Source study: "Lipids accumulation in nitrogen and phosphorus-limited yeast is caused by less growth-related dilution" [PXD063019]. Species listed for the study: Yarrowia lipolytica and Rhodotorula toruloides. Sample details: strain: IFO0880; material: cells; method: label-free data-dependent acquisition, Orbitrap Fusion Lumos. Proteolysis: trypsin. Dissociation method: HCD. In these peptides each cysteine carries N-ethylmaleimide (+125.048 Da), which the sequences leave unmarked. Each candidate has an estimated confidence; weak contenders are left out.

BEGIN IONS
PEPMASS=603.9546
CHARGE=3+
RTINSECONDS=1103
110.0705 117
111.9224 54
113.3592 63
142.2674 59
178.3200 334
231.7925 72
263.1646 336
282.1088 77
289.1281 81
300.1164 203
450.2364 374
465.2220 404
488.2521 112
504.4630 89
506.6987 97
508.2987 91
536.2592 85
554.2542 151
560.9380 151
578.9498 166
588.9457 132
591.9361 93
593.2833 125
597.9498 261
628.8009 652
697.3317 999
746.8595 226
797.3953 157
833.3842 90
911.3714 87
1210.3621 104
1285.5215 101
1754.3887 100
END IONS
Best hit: (+42.01)-SSTVHANGDASSEPPRR (prob. 99%)
Modified residues: acetylation on the N-terminus
Elemental formula: C72H116N26O29
Calculated mass: 1808.8402 Da
Matched intensity: 66%
Bonds covered: 9 of 16
Protein: BY PROTMAP: gi|472583341|gb|EMS20984.1| ribonuclease III [Rhodosporidium toruloides NP11] gi|647401870|emb|CDR48225.1| RHTO0S16e03950g1_1 [Rhodosporidium toruloides] (FGENESH: predicted gene_2.170, A0A0K3C9D9)
Taxon: Rhodotorula toruloides
Measured neutral mass: 1808.842 Da
Order not shown by the fragments: G8-D9, A10-E13, P14-R17
Interpreted peaks: {"y4^2": 263.1646, "y8^2": 450.2364, "y10^2": 536.2592, "y11^2": 593.2833, "y12^2": 628.8009, "y13^2": 697.3317, "y14^2": 746.8595, "y15^2": 797.3953, "y16^3": 560.9380, "b5": 554.2542, "b9": 911.3714, "b13": 1285.5215, "y4-17": 508.2987, "b3-18": 300.1164, "precursor-18^3": 597.9498, "imm. H": 110.0705}